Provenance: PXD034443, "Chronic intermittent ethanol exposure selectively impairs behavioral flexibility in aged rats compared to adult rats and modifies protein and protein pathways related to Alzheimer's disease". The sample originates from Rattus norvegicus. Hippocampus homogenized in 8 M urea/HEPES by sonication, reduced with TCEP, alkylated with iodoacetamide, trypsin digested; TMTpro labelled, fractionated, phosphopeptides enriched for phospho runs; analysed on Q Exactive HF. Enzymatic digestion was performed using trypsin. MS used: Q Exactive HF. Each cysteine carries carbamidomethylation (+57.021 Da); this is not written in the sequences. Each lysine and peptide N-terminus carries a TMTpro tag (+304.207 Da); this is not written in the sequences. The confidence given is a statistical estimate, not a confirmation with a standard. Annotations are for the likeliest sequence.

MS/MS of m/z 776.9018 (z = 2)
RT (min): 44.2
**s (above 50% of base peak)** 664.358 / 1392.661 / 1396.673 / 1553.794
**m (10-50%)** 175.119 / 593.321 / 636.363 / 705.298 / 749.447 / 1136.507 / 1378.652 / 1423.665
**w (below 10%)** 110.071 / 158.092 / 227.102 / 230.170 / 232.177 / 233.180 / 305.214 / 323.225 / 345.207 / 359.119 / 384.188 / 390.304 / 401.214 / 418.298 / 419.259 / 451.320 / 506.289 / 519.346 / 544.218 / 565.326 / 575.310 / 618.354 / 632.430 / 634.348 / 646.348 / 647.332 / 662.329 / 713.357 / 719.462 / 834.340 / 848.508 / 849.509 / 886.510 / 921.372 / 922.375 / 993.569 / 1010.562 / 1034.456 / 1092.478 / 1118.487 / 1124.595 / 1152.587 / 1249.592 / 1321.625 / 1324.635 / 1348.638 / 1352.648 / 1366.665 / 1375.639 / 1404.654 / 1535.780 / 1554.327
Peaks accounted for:
  175.119 y1+ +R
  401.214 y3+ +PE
  705.298 y6+ +GSC
  834.340 y7+ +E
  921.372 y8+ +S
  1034.456 y9+ +I
  418.298 b1+ +I
  519.346 b2+ +T
  632.430 b3+ +I
  719.462 b4+ +S
  848.508 b5+ +E
  1152.587 b8+ +GSC
  158.092 y1-NH3+
  384.188 y3-NH3+
  544.218 y4-NH3+
  1118.487 y10-NH3+
  390.304 a1+
  1124.595 a8+
  305.214 tag ion
Plausible peptides:
#1 ITISEGSCPER 0.90
PTMs: only the fixed ones
Calculated monoisotopic mass: 1551.7887 Da
Precursor mass error: +0.2 ppm
Intensity explained: 14%
Cleavages seen: 7 of 10
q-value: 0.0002
Precursor neutral mass: 1551.789 Da